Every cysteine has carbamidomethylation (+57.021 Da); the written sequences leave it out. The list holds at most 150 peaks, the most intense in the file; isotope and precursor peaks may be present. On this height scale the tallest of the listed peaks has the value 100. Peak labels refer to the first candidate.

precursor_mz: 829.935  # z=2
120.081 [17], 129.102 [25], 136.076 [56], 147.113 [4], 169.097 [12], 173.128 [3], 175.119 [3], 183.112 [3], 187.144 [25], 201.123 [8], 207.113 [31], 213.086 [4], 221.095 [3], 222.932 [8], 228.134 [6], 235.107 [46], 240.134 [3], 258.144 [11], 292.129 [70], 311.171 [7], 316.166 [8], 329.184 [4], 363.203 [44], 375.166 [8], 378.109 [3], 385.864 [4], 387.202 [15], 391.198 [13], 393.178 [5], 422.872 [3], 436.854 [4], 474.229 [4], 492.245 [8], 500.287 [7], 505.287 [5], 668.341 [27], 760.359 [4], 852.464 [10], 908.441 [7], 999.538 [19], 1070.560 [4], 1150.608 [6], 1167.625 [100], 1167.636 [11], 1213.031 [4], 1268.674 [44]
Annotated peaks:
m/z 147.113: y1
m/z 505.287: y4
m/z 668.341: y5
m/z 852.464: y7
m/z 999.538: y8
m/z 1070.560: y9
m/z 1167.625: y10
m/z 1268.674: y11
m/z 235.107: b2
m/z 292.129: b3
m/z 391.198: b4
m/z 492.245: b5
m/z 129.102: y1-H2O
m/z 1150.608: y10-NH3
m/z 474.229: b5-H2O
m/z 207.113: a2
m/z 363.203: a4
m/z 169.097: int. PA
m/z 173.128: int. VT-CO
m/z 183.112: int. VT-H2O
m/z 201.123: int. VT
m/z 228.134: int. AGV
m/z 240.134: int. GVT-H2O
m/z 258.144: int. GVT
m/z 316.166: int. PAF
m/z 329.184: int. AGVT
m/z 387.202: int. PAFA
m/z 500.287: int. PAFAI
m/z 120.081: imm(F)
m/z 136.076: imm(Y)
Call: YAGVTPAFAIYNMIK
Est. probability: 0.99
Formula: C79H119N17O20S
Monoisotopic mass: 1657.8538 Da
Cleavages seen: 10 of 14
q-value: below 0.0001
Protein: Putative DNA methylase domain protein (NVIE_020940, A0A060HMH4)
Measured neutral mass: 1657.855 Da
Residues whose order the peaks leave open: Y1-A2, A9-I10, N12-I14

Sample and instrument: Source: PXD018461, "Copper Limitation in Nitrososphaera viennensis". Organism: Nitrososphaera viennensis EN76. Sample conditions: strain: EN76; material: cells; treatment: copper limitation (TETA chelator); time: 13 days; extract: TRIzol protein extract. Enzyme: trypsin. Instrument: Q Exactive Plus. Note that fragments of known charge are reported as if singly charged.